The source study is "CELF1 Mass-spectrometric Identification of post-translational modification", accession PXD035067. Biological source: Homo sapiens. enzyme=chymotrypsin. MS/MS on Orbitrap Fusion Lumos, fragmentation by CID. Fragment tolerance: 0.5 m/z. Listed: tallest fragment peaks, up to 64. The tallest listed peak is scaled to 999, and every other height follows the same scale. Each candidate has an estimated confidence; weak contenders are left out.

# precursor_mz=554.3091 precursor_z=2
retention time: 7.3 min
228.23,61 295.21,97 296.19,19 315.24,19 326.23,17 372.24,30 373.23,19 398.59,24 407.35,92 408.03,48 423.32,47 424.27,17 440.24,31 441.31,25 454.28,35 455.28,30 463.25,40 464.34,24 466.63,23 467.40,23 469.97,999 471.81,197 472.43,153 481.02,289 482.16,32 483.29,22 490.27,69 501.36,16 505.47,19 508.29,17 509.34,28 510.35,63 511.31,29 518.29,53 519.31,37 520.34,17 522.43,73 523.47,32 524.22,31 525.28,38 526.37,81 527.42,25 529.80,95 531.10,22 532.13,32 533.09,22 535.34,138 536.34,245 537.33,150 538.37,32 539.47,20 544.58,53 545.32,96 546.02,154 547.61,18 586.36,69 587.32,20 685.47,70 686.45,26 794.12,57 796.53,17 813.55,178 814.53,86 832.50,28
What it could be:
1. KTRAEVKFE (prob. 99%)
Mods: none; Chemical formula: C49H82N14O15; Theoretical neutral mass: 1106.6084 Da; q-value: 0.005; Protein: Green fluorescent protein (GFP, P42212); Measured neutral mass: 1106.604 Da; Order not shown by the fragments: T2-E5
What each peak is:
295.21,y2
407.35,b7++
423.32,y3
424.27,y3 iso1
481.02,b8++
490.27,y8++
522.43,y4
523.47,y4 iso1
545.32,precursor-H2O++
586.36,b5
587.32,b5 iso1
685.47,b6
686.45,b6 iso1
813.55,b7
814.53,b7 iso1